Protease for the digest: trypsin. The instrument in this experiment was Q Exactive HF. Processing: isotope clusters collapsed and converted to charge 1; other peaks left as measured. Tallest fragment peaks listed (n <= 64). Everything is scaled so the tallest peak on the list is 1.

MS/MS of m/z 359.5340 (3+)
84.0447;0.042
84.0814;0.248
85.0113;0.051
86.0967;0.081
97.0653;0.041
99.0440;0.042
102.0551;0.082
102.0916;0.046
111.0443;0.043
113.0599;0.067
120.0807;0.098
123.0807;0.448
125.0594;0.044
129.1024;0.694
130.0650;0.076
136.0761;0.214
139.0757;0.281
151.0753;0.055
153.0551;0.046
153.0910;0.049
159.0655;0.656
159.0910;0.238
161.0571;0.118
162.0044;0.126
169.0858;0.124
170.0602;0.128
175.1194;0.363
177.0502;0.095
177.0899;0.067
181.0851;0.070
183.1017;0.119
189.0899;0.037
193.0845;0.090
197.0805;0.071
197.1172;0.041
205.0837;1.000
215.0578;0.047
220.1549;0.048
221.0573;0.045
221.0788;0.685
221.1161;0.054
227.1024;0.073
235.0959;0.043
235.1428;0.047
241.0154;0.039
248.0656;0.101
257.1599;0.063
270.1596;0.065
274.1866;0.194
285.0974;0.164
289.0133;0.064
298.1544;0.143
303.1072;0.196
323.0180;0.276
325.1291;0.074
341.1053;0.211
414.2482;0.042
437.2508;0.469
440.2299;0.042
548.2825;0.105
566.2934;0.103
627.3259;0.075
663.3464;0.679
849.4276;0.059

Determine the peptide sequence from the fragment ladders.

The precursor's neutral mass is 1075.580 Da, given m/z 359.5340 and charge 3+.

y ions in order from the C-terminus, measured from water plus a proton (19.018):
y1 175.1194: +156.1016 = R
y2 274.1866: +99.0672 = V
y3 437.2508: +163.0642 = Y
y4 566.2934: +129.0426 = E
y5 663.3464: +97.0530 = P
y6 849.4276: +186.0812 = W
Last y ion to whole peptide (MH+): 227.16 = a mass that would fit K + V

Partial sequence: (227.16 Da)WPEYVR.

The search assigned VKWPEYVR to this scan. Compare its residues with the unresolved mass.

227.16: VK, 227.163 by calculation
Total: 1075.581 Da calculated, 1075.580 Da from the precursor.

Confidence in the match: 99%
Explained peaks:
  175.1194 y1 +R
  274.1866 y2 +V
  437.2508 y3 +Y
  566.2934 y4 +E
  663.3464 y5 +P
  849.4276 y6 +W
  414.2482 b3 +VKW
  257.1599 y2-17
  548.2825 y4-18
  84.0447 imm(E-18)
  84.0814 imm(K-17)
  102.0551 imm(E)
  136.0761 imm(Y)
  159.0910 imm(W)